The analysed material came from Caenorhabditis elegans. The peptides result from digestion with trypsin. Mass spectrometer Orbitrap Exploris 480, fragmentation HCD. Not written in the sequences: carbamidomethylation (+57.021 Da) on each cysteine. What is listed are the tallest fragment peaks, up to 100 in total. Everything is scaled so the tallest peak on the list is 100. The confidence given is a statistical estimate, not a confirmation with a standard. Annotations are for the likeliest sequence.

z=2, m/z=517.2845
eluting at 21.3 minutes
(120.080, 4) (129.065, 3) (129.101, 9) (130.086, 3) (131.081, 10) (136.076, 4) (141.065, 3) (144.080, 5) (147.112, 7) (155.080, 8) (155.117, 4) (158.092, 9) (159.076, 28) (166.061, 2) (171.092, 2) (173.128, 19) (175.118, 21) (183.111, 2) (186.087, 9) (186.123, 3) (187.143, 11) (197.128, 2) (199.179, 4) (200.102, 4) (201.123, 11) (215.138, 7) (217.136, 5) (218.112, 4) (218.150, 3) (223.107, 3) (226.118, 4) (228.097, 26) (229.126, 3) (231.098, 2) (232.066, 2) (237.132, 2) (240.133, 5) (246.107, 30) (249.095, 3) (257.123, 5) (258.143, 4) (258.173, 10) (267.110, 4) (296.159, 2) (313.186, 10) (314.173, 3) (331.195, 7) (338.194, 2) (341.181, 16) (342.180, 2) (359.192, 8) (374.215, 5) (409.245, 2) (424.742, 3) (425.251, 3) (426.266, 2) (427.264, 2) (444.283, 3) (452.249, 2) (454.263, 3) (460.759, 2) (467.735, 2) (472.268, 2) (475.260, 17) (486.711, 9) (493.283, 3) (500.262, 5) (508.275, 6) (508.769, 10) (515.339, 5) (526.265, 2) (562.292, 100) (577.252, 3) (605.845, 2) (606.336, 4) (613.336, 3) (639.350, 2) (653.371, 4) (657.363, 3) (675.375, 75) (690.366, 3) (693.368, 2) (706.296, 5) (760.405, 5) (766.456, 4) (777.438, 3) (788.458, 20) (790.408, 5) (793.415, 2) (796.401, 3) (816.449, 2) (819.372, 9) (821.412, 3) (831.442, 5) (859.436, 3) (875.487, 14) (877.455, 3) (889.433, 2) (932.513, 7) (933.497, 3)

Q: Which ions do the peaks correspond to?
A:
a2	131.081
b2-H2O	141.065
y1-NH3	158.092
b2	159.076
int SL-CO	173.128
y1	175.118
int SL-H2O	183.111
int QA	200.102
int SL	201.123
a3	218.112
b3-H2O	228.097
y2-NH3	229.126
int GSL-H2O	240.133
b3	246.107
int GSL	258.143
a4	331.195
y6++	338.194
b4-H2O	341.181
b4	359.192
y3	374.215
b5-H2O	454.263
y4	475.260
parent-H2O++	508.275
parent-NH3++	508.769
y5	562.292
y6-H2O	657.363
y6	675.375
y7	788.458
y8	875.487
y9	932.513

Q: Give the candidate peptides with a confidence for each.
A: TGSLLSTQAR
Probability correct: 0.99